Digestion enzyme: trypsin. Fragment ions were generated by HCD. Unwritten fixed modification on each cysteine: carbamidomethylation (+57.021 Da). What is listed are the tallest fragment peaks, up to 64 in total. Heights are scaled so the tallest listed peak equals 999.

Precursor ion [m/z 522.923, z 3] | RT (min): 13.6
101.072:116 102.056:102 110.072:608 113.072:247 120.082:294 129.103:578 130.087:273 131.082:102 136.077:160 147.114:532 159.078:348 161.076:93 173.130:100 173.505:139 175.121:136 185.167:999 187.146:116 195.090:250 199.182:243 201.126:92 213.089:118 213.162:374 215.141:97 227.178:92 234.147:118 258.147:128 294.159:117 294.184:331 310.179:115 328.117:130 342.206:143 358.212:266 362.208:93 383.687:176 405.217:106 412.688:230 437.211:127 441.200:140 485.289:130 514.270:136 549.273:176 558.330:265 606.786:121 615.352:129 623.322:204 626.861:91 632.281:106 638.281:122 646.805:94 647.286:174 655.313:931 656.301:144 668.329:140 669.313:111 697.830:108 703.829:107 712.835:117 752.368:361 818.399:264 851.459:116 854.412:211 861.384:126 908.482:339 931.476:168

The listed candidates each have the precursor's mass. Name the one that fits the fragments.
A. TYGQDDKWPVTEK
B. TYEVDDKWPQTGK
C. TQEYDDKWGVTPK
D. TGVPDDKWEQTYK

Candidate D. Ion types: b and y; matched: 2 for A, 1 for B, 2 for C and 9 for D.

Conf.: 0.99
Assignments: 101.072 -> imm. Q; 102.056 -> imm. E; 129.103 -> y1-H2O; 130.087 -> y1-NH3; 131.082 -> a2; 136.077 -> imm. Y; 147.114 -> y1; 159.078 -> b2; 258.147 -> b3; 310.179 -> y2; 328.117 -> int(PDD); 437.211 -> y10+++; 549.273 -> y8++; 606.786 -> y9++; 646.805 -> y10-NH3++; 655.313 -> y10++; 668.329 -> y5; 854.412 -> y6